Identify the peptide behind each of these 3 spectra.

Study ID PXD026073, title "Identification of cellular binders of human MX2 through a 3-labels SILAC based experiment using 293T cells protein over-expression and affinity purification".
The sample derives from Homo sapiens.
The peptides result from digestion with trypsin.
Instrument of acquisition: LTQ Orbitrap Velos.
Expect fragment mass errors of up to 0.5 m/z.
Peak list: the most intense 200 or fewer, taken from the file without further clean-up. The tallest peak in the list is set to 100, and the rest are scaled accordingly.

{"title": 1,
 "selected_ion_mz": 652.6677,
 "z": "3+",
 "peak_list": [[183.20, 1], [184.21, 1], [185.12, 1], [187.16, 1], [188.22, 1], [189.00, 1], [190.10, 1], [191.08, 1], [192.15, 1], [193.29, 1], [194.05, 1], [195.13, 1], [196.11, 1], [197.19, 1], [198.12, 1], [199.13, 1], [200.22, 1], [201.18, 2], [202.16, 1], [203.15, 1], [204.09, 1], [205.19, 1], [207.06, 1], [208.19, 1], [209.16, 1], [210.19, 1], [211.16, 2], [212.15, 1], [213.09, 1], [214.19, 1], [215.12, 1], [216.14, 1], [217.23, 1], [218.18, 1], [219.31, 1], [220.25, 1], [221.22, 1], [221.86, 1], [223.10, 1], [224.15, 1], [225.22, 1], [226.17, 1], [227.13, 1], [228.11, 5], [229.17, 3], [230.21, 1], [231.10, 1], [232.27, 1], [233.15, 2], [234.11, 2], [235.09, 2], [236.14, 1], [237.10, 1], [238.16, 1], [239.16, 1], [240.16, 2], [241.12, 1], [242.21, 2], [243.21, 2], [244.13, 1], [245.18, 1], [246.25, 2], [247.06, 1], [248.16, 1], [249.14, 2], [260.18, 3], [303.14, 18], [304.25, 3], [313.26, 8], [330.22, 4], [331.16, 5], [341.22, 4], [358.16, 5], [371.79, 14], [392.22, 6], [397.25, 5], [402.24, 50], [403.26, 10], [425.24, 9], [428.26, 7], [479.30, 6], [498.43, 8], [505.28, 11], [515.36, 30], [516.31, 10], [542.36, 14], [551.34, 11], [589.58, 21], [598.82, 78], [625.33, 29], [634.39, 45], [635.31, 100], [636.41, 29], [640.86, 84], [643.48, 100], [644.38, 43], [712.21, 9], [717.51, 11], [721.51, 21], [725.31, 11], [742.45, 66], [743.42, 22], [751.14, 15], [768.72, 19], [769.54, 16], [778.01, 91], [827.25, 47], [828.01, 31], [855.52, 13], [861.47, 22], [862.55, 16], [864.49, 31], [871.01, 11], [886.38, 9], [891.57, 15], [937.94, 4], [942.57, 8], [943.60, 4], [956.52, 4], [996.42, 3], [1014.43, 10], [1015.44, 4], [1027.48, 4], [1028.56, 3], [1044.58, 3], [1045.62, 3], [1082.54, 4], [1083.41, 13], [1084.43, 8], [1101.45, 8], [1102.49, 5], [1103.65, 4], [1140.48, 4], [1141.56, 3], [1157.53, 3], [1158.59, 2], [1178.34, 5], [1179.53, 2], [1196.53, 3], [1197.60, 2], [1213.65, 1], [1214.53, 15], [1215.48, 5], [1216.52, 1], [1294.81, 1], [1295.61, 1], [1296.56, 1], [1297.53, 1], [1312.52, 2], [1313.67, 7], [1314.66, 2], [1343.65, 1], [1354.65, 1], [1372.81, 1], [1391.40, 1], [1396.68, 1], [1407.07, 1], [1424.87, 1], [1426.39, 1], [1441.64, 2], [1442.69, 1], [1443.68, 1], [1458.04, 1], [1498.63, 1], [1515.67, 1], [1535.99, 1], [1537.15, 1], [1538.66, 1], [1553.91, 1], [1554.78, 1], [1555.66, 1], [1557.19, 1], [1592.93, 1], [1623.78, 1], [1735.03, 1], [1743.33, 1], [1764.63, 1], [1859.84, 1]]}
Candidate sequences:
* EVFFM(+15.99)N(+0.98)TQSIVQLVQR [fairly confident]
* EVFFM(+15.99)NTQ(+0.98)SIVQLVQR [doubtful]
Modifications: oxidation on M5 and deamidation on N6
Explained intensity: 65%
Observed mass: 1954.981 Da
Residues the ladder does not order: E1-V2, M5-T7
Ions assigned for the first candidate: 643.48 = y_5, 635.31 = y_11-H2O²⁺ or y_11-NH3²⁺, 778.01 = b_13²⁺, 598.82 = b_10-H2O²⁺, 742.45 = y_6, 402.24 = y_3, 827.25 = b_14²⁺, 644.38 = y_5 M+1, 864.49 = y_14²⁺, 515.36 = y_4, 625.33 = y_5-H2O, 743.42 = y_6 M+1, 721.51 = b_12²⁺, 303.14 = y_2, 1214.53 = b_10, 891.57 = b_15²⁺, 542.36 = b_9-H2O²⁺, 371.79 = y_6²⁺, 855.52 = y_7, 1083.41 = b_9-H2O, 717.51 = y_12²⁺, 551.34 = b_9²⁺, 505.28 = b_4-H2O, 1014.43 = b_8, 516.31 = y_4 M+1, 403.26 = y_3 M+1, 886.38 = b_7, 942.57 = y_8, 1084.43 = b_9-H2O M+1, 1101.45 = b_9, 1313.67 = b_11, 428.26 = y_7²⁺, 1215.48 = b_10 M+1, 1102.49 = b_9 M+1, 358.16 = b_3-H2O, 1015.44 = b_8 M+1, 943.60 = y_8 M+1, 1196.53 = b_10-H2O, 996.42 = b_8-H2O, 1197.60 = b_10-H2O M+1, 1314.66 = b_11 M+1

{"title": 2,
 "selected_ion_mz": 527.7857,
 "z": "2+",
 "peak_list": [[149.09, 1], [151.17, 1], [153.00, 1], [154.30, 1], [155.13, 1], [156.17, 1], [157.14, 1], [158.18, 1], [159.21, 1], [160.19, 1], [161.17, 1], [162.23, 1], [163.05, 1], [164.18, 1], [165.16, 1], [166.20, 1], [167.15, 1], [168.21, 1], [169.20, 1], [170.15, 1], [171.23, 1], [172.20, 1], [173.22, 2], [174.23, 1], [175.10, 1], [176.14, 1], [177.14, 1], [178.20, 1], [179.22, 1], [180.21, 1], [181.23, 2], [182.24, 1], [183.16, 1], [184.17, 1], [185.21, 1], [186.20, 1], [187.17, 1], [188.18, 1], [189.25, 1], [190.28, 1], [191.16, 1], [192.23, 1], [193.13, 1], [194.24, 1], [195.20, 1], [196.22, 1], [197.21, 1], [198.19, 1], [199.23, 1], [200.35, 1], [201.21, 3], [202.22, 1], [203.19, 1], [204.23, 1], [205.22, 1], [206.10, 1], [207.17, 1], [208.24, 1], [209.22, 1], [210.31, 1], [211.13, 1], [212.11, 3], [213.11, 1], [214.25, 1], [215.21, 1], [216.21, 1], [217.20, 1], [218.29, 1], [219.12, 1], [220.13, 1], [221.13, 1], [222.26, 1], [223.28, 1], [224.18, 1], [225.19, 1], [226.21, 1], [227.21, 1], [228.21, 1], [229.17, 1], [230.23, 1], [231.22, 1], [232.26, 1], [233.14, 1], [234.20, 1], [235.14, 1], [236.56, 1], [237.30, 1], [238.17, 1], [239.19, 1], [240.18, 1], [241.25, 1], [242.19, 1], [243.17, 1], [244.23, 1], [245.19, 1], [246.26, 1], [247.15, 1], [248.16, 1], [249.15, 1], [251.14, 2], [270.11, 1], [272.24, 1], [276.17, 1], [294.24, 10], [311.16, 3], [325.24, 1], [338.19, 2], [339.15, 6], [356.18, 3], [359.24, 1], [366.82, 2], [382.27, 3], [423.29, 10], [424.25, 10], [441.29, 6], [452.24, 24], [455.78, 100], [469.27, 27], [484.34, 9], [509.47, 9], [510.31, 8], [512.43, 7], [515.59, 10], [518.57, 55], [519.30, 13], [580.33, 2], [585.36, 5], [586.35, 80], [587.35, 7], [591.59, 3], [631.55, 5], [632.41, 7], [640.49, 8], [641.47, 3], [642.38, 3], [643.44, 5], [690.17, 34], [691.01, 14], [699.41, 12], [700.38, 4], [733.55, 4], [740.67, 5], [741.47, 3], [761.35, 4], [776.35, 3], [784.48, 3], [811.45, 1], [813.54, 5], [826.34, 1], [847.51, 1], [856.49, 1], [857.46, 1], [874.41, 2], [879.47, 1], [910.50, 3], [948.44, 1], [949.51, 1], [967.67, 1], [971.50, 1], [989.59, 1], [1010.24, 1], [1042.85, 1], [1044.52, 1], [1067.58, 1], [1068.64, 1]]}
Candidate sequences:
* SGPNIYELR(+6.02) [confident]
Modifications: a heavy SILAC label on R9
Explained intensity: 64%
Observed mass: 1053.557 Da
Residues the ladder does not order: none
Ions assigned: 455.78 = y_7²⁺, 586.35 = y_4, 518.57 = parent-H2O²⁺, 469.27 = b_5, 452.24 = b_5-NH3, 699.41 = y_5, 294.24 = y_2, 423.29 = y_3, 484.34 = y_8²⁺, 632.41 = b_6, 587.35 = y_4 M+1, 441.29 = a_5, 339.15 = b_4-NH3, 813.54 = y_6, 761.35 = b_7, 700.38 = y_5 M+1, 356.18 = b_4, 910.50 = y_7, 874.41 = b_8, 181.23 = y_1

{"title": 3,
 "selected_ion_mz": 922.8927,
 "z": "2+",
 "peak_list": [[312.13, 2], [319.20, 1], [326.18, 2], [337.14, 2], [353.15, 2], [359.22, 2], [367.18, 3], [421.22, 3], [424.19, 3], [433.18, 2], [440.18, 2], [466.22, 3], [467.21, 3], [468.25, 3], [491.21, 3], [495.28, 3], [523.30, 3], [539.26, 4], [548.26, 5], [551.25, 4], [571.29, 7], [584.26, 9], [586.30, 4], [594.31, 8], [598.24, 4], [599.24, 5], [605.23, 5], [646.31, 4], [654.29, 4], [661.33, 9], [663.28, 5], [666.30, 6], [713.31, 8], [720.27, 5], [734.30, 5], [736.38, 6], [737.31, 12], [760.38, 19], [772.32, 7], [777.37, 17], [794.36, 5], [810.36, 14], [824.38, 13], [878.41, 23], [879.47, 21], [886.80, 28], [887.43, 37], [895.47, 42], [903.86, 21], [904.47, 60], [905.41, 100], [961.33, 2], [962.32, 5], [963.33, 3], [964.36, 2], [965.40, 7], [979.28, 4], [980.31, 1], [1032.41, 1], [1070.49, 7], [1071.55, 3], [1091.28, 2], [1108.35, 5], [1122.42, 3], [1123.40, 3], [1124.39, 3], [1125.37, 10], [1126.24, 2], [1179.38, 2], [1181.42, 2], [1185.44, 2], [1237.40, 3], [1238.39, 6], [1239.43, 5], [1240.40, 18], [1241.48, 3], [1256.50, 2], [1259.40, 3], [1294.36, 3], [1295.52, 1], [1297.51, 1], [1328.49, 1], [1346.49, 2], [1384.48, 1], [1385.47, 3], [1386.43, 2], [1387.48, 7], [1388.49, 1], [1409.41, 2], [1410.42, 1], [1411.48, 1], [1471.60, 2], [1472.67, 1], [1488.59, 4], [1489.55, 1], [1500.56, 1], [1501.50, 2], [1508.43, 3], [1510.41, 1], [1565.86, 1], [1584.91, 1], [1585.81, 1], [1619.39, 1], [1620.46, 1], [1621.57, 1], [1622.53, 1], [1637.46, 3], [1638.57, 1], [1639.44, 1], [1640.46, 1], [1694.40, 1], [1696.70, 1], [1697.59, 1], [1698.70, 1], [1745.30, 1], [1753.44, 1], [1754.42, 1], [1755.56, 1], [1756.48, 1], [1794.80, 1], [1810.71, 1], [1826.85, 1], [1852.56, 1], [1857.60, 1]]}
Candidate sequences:
* VDENFDC(+57.02)VEADDVEGK(+4.03) [fairly confident]
Modifications: carbamidomethylation on C7 and a SILAC label on K16
Explained intensity: 16%
Observed mass: 1843.771 Da
Residues the ladder does not order: V1-E3, G15-K16
Ions assigned: 1240.40 = y_11, 737.31 = y_7, 1125.37 = y_10, 1387.48 = y_12, 965.40 = y_9, 666.30 = y_6, 962.32 = b_8-NH3, 605.23 = b_5, 979.28 = b_8, 551.25 = y_5, 1241.48 = y_11 M+1, 1294.36 = b_11, 1637.46 = b_14, 1508.43 = b_13, 963.33 = b_8-NH3 M+1, 1091.28 = b_9-NH3, 961.33 = b_8-H2O, 1409.41 = b_12, 1501.50 = y_13, 440.18 = b_4-H2O, 1179.38 = b_10, 337.14 = y_3, 1126.24 = y_10 M+1, 980.31 = b_8 M+1, 1388.49 = y_12 M+1, 1295.52 = b_11 M+1, 1410.42 = b_12 M+1, 1638.57 = b_14 M+1